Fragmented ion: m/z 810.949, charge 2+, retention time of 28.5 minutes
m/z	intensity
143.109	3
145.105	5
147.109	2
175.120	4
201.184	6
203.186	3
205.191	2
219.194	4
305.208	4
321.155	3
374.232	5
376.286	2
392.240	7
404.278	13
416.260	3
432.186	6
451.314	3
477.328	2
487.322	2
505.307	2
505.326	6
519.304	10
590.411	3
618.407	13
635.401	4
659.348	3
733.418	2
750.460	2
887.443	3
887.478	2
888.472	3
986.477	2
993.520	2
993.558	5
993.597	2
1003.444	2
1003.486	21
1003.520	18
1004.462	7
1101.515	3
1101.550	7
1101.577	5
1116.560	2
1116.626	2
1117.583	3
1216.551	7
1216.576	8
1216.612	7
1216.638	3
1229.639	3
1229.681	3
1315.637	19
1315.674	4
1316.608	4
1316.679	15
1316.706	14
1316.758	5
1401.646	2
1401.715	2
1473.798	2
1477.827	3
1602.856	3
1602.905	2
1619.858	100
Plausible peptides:
#1 (itraq8)-SLLPGC(cam)QSVISR	0.90
PTMs: an iTRAQ 8-plex tag on the N-terminus and carbamidomethylation on C6 | Theoretical neutral mass: 1619.8972 Da | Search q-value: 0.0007 | Measured neutral mass: 1619.883 Da | Stretches of unproven order: P4-S11
Peak labels:
- y1, 175.120
- y9, 1003.486
- y10, 1116.560
- y11, 1229.681
- b1, 392.240
- b2, 505.326
- b3, 618.407
- y9-NH3, 986.477
- b2-H2O, 487.322
- b9-NH3, 1229.639
- a2, 477.328
- a3, 590.411
- intact tag, 305.208

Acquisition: The sample was obtained from Felis catus. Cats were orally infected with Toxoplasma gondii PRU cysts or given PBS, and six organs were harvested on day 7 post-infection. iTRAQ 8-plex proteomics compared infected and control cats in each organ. Recorded for this sample: time: 7 days post-infection. The proteins underwent trypsin digestion. Instrument used: TripleTOF 5600.